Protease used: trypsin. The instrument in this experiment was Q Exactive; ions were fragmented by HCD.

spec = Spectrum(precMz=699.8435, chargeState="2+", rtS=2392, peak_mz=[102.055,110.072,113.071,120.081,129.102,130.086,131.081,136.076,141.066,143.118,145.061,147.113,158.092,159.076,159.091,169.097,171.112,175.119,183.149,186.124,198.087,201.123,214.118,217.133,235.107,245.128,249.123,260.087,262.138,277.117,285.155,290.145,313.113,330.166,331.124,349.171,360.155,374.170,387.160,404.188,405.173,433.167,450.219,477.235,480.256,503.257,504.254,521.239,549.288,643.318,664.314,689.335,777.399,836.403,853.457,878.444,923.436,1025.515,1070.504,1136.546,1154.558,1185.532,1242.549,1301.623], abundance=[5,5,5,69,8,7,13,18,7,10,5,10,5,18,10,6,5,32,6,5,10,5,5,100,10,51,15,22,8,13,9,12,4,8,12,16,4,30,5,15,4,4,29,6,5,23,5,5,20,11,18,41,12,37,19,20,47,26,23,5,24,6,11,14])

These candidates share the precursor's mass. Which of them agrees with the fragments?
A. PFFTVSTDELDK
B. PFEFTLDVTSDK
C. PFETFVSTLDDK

B, PFEFTLDVTSDK. How many b and y ions match? 7 for A, 14 for B and 8 for C.

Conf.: secure
Peak labels: y1 at 147.113; y2 at 262.138; y3 at 349.171; y4 at 450.219; y5 at 549.288; y6 at 664.314; y7 at 777.399; y8 at 878.444; y9 at 1025.515; y10 at 1154.558; y11 at 1301.623; b2 at 245.128; b3 at 374.170; b4 at 521.239; y1-H2O at 129.102; y1-NH3 at 130.086; y9-H2O^2 at 504.254; y10-H2O at 1136.546; a2 at 217.133; internal-VT at 201.123; internal-FT at 249.123; internal-FE at 277.117; internal-TLD at 330.166; internal-FTLD at 477.235; Imm-E at 102.055; Imm-F at 120.081